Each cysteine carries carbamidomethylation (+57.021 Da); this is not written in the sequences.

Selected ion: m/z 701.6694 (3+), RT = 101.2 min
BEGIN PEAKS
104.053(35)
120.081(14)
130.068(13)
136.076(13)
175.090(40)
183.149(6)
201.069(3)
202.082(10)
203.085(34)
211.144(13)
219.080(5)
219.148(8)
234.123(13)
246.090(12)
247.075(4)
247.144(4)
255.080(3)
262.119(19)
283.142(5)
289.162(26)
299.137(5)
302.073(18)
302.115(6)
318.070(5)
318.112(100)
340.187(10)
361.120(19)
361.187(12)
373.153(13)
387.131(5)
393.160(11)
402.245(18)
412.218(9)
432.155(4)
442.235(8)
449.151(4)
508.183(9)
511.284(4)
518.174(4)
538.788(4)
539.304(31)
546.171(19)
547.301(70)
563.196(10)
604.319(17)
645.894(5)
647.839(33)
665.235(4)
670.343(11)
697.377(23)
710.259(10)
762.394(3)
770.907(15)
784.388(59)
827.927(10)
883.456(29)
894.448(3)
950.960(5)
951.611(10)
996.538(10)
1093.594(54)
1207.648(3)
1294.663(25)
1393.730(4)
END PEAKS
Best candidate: MADMNFVSNPLVNMHLGGR
Reliability: 99%
Lower-ranked matches: nothing close
Molecular formula: C89H143N27O26S3
Theoretical neutral mass: 2101.9860 Da
Precursor error: +0.2 ppm
Explained intensity: 88%
Bonds covered: 15 of 18
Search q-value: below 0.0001
Order not shown by the fragments: M1-A2, G17-R19
What each peak is: {"immonium M": 104.053, "immonium F": 120.081, "a2+": 175.090, "internal-PL-CO": 183.149, "internal-SN": 202.082, "b2+": 203.085, "internal-PL": 211.144, "internal-DM-CO": 219.080, "internal-FV-CO": 219.148, "internal-NF-CO": 234.123, "internal-MN": 246.090, "internal-DM": 247.075, "internal-FV": 247.144, "internal-NF": 262.119, "y3+": 289.162, "internal-SNP": 299.137, "b3+": 318.112, "internal-DMN": 361.120, "internal-NFV": 361.187, "internal-MNF": 393.160, "y4+": 402.245, "internal-SNPL": 412.218, "internal-ADMN": 432.155, "y8++": 442.235, "b4+": 449.151, "internal-DMNF": 508.183, "y10-NH3++": 538.788, "y5+": 539.304, "b5-NH3+": 546.171, "y10++": 547.301, "b5+": 563.196, "y11++": 604.319, "y12++": 647.839, "y6+": 670.343, "y13++": 697.377, "b6+": 710.259, "y14-NH3++": 762.394, "y14++": 770.907, "y7+": 784.388, "y15++": 827.927, "y8+": 883.456, "y17++": 950.960, "y9+": 996.538, "y10+": 1093.594, "y11+": 1207.648, "y12+": 1294.663, "y13+": 1393.730}

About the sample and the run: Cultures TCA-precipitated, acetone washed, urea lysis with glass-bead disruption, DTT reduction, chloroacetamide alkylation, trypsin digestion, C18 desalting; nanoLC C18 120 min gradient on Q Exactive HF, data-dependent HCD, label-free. The sample: organism: Liquorilactobacillus hordei; strain: TMW 1.1822; material: whole culture cells; treatment: none (single culture); time: 10 hour; medium: water kefir medium. The digest was prepared with trypsin. The spectra come from Q Exactive HF, and fragmentation was by HCD.